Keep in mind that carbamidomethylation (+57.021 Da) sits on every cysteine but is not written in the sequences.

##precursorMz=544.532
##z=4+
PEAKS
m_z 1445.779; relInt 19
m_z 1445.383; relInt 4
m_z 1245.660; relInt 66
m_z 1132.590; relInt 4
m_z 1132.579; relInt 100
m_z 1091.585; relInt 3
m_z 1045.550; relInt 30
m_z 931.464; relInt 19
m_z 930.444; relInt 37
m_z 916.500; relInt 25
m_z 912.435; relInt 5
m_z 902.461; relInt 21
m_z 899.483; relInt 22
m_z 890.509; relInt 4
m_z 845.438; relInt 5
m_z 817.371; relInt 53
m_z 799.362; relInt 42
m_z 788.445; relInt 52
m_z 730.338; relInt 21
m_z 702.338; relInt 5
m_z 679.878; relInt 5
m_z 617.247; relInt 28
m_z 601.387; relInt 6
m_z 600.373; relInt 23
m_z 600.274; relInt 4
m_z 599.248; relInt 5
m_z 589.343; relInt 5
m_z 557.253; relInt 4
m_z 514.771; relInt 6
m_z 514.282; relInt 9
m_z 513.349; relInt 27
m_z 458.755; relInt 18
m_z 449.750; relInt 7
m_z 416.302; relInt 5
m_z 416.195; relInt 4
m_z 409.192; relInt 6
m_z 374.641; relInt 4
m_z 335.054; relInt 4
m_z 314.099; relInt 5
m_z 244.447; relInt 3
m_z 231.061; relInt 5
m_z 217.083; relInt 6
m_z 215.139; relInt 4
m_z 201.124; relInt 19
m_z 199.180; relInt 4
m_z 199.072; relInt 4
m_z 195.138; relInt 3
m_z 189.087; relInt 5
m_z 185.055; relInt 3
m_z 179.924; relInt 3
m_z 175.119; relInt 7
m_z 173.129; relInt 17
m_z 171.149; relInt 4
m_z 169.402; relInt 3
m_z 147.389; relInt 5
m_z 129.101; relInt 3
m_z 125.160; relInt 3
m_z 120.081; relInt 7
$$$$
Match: DDRETLSLLSEQGMSPLKR, 99%
Calculated monoisotopic mass: 2174.1001 Da
Organism: Spodoptera frugiperda
Precursor neutral mass: 2174.099 Da
Peak assignments: 1132.58 [y10], 1245.66 [y11], 817.37 [b7], 788.45 [y7], 799.36 [b7-H2O], 930.44 [b8], 1045.55 [y9], 617.25 [b5], 513.35 [y4], 916.50 [y8], 600.37 [y5], 899.48 [y8-NH3], 730.34 [b6], 902.46 [a8], 201.12 [internal LS], 1445.78 [y13], 458.76 [y8++], 173.13 [internal LS-CO], 175.12 [y1], 449.75 [y8-H2O++], 409.19 [b7++], 514.77 [y9-NH3++], 217.08 [internal SE], 189.09 [internal SE-CO], 679.88 [y12++], 912.44 [b8-H2O], 599.25 [b5-H2O], 231.06 [b2], 416.30 [y3], 702.34 [a6], 199.07 [internal SE-H2O], 215.14 [internal TL]

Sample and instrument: The study covers Spodoptera frugiperda and Trichoplusia ni. Sample conditions: strain: High Five; material: cells; extract: tryptic peptides, high pH reversed-phase prefractionated; method: MaxQuant Andromeda peak list, HCD FTMS. Digestion protease: trypsin. Fragment m/z values are singly charged equivalents where a charge could be assigned, and as recorded otherwise.